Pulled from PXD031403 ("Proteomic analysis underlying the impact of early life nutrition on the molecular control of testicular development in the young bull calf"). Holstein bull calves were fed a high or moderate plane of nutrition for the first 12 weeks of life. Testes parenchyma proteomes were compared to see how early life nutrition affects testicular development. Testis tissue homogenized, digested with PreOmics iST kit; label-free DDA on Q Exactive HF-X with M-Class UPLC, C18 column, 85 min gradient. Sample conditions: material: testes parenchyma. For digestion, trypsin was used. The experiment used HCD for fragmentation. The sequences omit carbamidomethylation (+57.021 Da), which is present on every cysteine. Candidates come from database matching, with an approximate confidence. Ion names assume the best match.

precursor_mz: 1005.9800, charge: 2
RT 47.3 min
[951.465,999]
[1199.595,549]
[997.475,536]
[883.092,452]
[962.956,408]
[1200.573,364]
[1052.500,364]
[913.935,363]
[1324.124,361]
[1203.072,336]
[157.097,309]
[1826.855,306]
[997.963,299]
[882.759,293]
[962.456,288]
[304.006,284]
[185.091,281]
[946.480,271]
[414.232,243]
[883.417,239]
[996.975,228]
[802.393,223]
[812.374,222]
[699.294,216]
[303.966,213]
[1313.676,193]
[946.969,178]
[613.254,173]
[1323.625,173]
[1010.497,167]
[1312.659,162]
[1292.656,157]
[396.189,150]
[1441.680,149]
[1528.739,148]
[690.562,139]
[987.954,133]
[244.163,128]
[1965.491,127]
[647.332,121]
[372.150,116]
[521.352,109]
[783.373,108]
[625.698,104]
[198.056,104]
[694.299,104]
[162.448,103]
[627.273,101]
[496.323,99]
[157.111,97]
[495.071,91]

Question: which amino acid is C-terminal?
R, arginine.

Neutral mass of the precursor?
2009.945 Da, where the mass equals 2 times (m/z − 1.00728).

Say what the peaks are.
- 157.097: a2
- 185.091: b2
- 396.189: b4
- 699.294: b7
- 783.373: y6
- 812.374: b8
- 913.935: y16^2+
- 951.465: y8
- 962.456: y17^2+
- 962.956: y17^2+ M+1
- 996.975: prec-H2O^2+
- 997.475: prec-NH3^2+
- 1052.500: y9
- 1199.595: y10
- 1312.659: y11
- 1441.680: y12
- 1528.739: y13
- 1826.855: y16

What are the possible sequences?
SPPNSSEIFTPAHEENVR
Confidence: almost certain

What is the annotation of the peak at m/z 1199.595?
The annotation at m/z 1199.595 is y10, which stands for the last 10 residues (FTPAHEENVR), charge 1+.

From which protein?
Mapk-regulated corepressor-interacting protein 1 (MCRIP1, A8E4M4), residues 21 to 38.

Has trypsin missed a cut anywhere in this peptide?
Zero.